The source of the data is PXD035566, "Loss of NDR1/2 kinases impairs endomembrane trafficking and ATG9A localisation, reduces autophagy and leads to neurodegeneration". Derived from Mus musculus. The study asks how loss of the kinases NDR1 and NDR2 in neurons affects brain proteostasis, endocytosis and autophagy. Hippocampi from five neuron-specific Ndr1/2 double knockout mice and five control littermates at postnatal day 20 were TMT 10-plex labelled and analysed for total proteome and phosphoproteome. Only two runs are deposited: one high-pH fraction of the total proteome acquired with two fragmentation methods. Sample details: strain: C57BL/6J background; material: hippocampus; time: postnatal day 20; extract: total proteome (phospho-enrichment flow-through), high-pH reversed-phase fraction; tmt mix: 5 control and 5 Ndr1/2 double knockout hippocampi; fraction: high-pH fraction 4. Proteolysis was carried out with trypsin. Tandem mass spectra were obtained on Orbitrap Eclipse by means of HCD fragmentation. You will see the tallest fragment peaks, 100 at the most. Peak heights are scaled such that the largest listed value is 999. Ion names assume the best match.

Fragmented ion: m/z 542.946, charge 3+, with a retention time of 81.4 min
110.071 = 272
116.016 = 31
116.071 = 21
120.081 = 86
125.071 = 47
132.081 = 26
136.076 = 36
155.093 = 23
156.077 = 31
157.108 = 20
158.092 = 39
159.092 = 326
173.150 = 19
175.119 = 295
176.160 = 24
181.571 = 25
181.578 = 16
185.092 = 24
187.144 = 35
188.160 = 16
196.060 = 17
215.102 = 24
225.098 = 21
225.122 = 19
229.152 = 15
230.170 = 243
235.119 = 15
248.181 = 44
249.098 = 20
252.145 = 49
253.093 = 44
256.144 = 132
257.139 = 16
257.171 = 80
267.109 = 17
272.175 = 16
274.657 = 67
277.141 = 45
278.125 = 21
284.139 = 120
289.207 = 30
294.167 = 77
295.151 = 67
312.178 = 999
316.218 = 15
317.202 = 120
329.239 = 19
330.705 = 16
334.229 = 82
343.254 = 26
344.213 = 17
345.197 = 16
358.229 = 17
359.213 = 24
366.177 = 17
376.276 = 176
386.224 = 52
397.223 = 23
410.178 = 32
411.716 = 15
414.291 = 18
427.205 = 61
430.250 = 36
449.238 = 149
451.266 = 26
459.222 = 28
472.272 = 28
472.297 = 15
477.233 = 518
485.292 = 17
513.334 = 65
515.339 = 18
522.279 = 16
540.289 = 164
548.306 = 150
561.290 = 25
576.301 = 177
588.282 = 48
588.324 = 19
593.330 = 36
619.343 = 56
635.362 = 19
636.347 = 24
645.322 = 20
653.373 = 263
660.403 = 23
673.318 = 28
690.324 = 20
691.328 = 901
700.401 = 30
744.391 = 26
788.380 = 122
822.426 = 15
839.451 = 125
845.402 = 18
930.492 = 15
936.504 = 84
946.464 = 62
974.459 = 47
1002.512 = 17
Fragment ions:
175.119	y1
312.178	y2
427.205	y3
540.289	y4
653.373	y5
839.451	y6
936.504	y7
317.202	b1
477.233	b2
576.301	b3
691.328	b4
788.380	b5
974.459	b6
157.108	y1-H2O
158.092	y1-NH3
294.167	y2-H2O
295.151	y2-NH3
410.178	y3-NH3
522.279	y4-H2O
635.362	y5-H2O
636.347	y5-NH3
822.426	y6-NH3
411.716	y6-NH3²⁺
459.222	b2-H2O
673.318	b4-H2O
289.207	a1
449.238	a2
548.306	a3
946.464	a6
215.102	internal VD
225.098	internal DH-CO
253.093	internal DH
256.144	internal PW-CO
284.139	internal PW
366.177	internal LDH
397.223	internal PWL
110.071	immonium H
159.092	immonium W
230.170	intact tag
Suggested sequence: [TMT6plex]-SC[Carbamidomethyl]VDPWLLDHR
Probability: 99%
Other possibilities: none
Molecular formula: C69[13C]4H112N19[15N]O20S
Calculated mass: 1625.8187 Da
Explained intensity: 75%
Organism: Mus musculus
Neutral mass: 1625.816 Da